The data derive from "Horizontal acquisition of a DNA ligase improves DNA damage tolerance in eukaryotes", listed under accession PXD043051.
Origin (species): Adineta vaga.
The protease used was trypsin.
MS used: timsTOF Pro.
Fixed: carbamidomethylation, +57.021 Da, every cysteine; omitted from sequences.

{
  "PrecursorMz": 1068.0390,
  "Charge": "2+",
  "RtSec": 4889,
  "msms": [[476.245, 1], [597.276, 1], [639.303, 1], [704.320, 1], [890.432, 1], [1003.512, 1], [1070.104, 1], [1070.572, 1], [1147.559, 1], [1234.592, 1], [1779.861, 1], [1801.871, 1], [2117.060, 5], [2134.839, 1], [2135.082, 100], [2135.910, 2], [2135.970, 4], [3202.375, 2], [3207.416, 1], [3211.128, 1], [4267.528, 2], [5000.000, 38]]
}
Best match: KDVSGQFQIAMLLGDVEER (confidence 60%)
Fragment assignments: 704.320 -> y6, 890.432 -> b8, 1003.512 -> b9, 2135.082 -> precursor